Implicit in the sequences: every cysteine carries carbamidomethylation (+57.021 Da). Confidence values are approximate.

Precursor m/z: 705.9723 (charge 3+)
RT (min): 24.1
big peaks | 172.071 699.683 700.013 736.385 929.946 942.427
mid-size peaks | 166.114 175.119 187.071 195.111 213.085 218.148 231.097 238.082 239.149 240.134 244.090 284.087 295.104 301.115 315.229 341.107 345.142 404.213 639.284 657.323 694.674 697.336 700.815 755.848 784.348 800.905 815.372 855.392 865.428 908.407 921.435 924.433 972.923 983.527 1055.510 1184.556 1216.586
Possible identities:
  GNEGETESQELSAENHGEAK (99%)
Modified residues: none | Formula: C83H130N26O39 | Measured neutral mass: 2114.895 Da | Order taken from the database: G1-N2, G4-E5, T6-Q9, E14-H16, G17-E18, A19-K20
Marked peaks: b2 172.071, y2 218.148, b3-NH3 284.087, b3 301.115, b4-NH3 341.107, internal ESQ 345.142, y4 404.213, y14-H2O++ 755.848, y7 784.348, y15++ 815.372, y8 855.392, y17++ 908.407, y9-H2O 924.433, y9 942.427, y18++ 972.923, y10 1055.510, y11 1184.556

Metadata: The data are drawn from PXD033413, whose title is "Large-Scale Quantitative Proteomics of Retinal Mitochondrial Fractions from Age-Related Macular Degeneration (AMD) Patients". The sample analysed here came from Homo sapiens. Sample conditions: material: retinal pigment epithelium, organelle-enriched fraction; clinical group: early AMD (Minnesota Grading System stage 2). For digestion, trypsin was used. The spectra were recorded on Orbitrap Fusion Lumos.